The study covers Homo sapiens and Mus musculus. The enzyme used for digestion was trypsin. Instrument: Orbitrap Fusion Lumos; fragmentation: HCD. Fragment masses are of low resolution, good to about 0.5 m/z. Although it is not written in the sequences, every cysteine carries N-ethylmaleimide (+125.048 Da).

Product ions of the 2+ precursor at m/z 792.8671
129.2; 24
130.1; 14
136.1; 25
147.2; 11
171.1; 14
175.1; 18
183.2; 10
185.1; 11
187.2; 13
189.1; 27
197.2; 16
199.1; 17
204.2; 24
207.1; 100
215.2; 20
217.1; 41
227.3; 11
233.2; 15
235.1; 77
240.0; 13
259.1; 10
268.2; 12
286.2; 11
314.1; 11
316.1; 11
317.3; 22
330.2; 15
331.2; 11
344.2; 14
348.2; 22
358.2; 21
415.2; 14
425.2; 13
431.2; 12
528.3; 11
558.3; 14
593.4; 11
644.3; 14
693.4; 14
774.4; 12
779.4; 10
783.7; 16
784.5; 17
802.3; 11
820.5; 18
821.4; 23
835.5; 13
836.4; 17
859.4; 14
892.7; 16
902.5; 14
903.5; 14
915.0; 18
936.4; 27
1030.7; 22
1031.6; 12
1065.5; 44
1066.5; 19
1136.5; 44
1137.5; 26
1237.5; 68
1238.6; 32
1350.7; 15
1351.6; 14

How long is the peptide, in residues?
Residue count: 13.

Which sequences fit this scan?
* SFLTAEDCFELGK	99%

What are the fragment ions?
147.2 = y(1), 204.2 = y(2), 317.3 = y(3), 593.4 = y(5), 821.4 = y(6), 936.4 = y(7), 1065.5 = y(8), 1136.5 = y(9), 1237.5 = y(10), 1350.7 = y(11), 235.1 = b(2), 348.2 = b(3), 129.2 = y(1)-H2O, 217.1 = b(2)-H2O, 330.2 = b(3)-H2O, 431.2 = b(4)-H2O, 207.1 = a(2), 1066.5 = y(8) isotope, 1137.5 = y(9) isotope, 1238.6 = y(10) isotope, 1351.6 = y(11) isotope

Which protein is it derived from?
Prolyl 4-hydroxylase subunit alpha-1 (P4HA1, P13674, Homo sapiens), residues 160 to 172; number of other genes with the same peptide: 1.